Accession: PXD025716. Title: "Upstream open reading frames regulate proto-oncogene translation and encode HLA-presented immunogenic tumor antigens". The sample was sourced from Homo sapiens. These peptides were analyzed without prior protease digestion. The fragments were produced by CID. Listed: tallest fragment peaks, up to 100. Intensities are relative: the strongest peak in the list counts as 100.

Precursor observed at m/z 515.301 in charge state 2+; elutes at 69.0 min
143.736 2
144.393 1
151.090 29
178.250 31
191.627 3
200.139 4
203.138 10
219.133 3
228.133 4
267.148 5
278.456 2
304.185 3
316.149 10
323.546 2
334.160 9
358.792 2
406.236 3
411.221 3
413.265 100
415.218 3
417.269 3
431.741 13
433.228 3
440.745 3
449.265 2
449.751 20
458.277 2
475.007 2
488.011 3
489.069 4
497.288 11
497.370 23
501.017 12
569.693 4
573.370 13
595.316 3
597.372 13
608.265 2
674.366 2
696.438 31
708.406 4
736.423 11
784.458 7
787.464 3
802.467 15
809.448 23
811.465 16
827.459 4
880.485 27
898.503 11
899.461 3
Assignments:
* 200.139 = a2
* 219.133 = y2
* 228.133 = b2
* 316.149 = y3-H2O
* 334.160 = y3
* 406.236 = b7(2+)
* 415.218 = y4-H2O
* 433.228 = y4
* 440.745 = b8-H2O(2+)
* 449.751 = b8(2+)
* 458.277 = y8(2+)
* 597.372 = b5
* 674.366 = y6
* 696.438 = b6
* 784.458 = y7-H2O
* 802.467 = y7
* 811.465 = b7
* 880.485 = b8-H2O
* 898.503 = b8
Best candidate: NLKQIVDSL - 99%
Backbone bonds with an ion: 7 of 8
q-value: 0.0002
Source protein: Ubiquitin carboxyl-terminal hydrolase 9X (USP9X, Q93008)
Species: Homo sapiens
Neutral mass: 1028.587 Da
Order taken from the database: Q4-I5
Likely interfering peptide: ELDVRITAL, 2+, precursor 515.30. Ions: y2 203.138, y3 304.185, y4 417.269, y5 573.370, y7 787.464, b7 827.459